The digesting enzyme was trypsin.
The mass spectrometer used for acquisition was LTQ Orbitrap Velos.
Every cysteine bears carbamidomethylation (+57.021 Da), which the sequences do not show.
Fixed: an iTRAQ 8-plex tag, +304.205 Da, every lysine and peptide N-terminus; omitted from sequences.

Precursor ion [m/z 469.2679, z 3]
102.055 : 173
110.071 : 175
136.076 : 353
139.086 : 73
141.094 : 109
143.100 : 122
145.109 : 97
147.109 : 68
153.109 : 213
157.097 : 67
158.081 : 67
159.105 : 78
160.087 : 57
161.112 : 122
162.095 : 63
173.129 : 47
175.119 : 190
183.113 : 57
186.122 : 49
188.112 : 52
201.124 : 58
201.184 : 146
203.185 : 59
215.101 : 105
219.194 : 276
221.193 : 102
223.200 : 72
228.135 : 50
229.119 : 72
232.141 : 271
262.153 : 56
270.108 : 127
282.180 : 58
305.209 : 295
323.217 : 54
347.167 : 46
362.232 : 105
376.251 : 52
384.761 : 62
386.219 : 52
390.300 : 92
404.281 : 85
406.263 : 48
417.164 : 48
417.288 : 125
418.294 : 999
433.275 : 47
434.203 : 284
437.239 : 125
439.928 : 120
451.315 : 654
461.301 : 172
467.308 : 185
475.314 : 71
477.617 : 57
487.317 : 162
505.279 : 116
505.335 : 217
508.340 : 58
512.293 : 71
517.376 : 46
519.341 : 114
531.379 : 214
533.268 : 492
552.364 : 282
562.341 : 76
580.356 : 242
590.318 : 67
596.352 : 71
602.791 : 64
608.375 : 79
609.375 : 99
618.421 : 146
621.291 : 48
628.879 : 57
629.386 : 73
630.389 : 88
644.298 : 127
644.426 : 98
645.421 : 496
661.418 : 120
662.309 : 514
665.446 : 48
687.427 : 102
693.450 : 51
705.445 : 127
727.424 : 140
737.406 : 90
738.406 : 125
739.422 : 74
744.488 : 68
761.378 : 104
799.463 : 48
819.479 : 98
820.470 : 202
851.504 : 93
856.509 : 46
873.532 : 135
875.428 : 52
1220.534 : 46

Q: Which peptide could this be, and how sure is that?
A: LLNVEVSN(+0.98)GR
P(correct): 98%

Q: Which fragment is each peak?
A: y1 = 175.119; y2 = 232.141; y3 = 347.167; y4 = 434.203; y5 = 533.268; y6 = 662.309; y7 = 761.378; y8 = 875.428; b1 = 418.294; b2 = 531.379; b3 = 645.421; b4 = 744.488; b5 = 873.532; y6-H2O = 644.298; b5-NH3 = 856.509; a1 = 390.300; immonium E = 102.055

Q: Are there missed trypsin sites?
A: None present.

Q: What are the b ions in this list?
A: b1, b2, b3, b4 and b5.

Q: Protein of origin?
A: Protein fucoxanthin chlorophyll a/c protein (Lhcf17, B7GC99), residues 170 to 179.